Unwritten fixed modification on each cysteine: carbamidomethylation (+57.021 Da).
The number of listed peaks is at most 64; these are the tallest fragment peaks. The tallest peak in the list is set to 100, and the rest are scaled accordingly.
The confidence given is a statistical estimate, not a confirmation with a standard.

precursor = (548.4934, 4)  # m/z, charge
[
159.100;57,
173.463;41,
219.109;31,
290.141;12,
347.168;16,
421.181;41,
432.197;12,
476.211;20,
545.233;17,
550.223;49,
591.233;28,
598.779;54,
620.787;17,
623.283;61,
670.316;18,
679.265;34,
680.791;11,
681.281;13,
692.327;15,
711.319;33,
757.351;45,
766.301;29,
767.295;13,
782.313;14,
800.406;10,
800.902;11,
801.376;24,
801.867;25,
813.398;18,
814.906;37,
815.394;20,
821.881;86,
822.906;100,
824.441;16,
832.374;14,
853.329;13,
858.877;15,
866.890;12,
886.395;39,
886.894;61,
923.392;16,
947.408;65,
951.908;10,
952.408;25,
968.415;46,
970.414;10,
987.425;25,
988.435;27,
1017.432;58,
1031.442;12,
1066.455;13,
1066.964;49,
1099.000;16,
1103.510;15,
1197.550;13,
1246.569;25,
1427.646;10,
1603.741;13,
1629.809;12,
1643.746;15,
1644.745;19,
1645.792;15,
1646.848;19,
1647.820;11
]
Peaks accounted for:
821.881,c14 2+
947.408,c8
623.283,z10 2+
886.894,c15 2+ isotope
1017.432,c17 2+
159.100,z1
550.223,z4
968.415,y8
757.351,c13 2+
421.181,z3
886.395,c15 2+
679.265,z5
219.109,c2
766.301,z6
591.233,c5
987.425,z16 2+
952.408,z8
1246.569,z10+H
801.376,z13 2+
476.211,c4
670.316,c11 2+
545.233,z9 2+
620.787,c10 2+
347.168,c3
923.392,z15 2+
858.877,z14 2+
1103.510,c9
832.374,c7
782.313,y6
853.329,z7
290.141,z2
680.791,z11 2+
951.908,c16 2+
Rank 1: NSQEDLQDRHVSSEEMMR
Estimated probability: 99%
Modified residues: none; Calculated monoisotopic mass: 2189.9430 Da; Bond coverage: 15 of 17; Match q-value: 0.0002; Precursor neutral mass: 2189.944 Da; Order not fixed by the main ion series: N1-S2, L6-Q7

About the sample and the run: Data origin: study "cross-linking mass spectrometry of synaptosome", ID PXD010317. Organism(s): Mus musculus. Synaptosomes/microsomes isolated by sucrose-gradient centrifugation, cross-linked with 1 mM DSSO, reduced, alkylated, Lys-C/trypsin digested, SCX fractionated; C18 reversed-phase LC on Orbitrap with CID-MS2-MS3-ETD-MS2 acquisition. The sample: run type: fraction series; strain: C57BL/6; material: hippocampus; extract: synaptosome fraction; treatment: DSSO cross-linking; fraction: SCX fraction 19. Digestion was done with trypsin. Precursors were fragmented using ETD; instrument: LTQ Orbitrap Elite.